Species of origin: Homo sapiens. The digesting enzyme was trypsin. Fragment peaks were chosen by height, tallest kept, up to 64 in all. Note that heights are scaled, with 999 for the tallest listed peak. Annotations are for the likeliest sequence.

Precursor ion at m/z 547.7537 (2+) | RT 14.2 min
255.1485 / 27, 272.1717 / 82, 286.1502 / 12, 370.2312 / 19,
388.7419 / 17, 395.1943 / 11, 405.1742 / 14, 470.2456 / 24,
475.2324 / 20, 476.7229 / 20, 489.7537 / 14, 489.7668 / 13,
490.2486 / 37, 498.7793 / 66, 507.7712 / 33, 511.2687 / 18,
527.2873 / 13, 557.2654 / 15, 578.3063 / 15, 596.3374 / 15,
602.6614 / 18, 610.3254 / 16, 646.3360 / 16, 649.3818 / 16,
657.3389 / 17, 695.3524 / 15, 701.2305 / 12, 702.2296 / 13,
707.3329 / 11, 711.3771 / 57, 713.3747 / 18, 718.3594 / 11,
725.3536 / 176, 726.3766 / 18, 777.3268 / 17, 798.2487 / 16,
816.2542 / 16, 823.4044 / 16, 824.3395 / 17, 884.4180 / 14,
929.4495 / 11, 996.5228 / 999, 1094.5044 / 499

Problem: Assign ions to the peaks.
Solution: 272.1717 = y2 +PR | 405.1742 = y7 2+ | 286.1502 = b2 +[Acetyl]-SR | 557.2654 = b5 +PSS | 255.1485 = y2-NH3 | 527.2873 = y5-H3PO4 | 711.3771 = y7-H3PO4 | 725.3536 = b7-H3PO4 | 1094.5044 = p

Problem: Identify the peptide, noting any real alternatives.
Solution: [Acetyl]-SRPSSVS[Phospho]PR
Est. probability: 98%

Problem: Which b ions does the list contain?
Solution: b2 and b5.

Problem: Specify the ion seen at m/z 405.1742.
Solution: m/z 405.1742 is assigned as y7 2+, that is, the last 7 residues (PSSVSPR), charge 2+.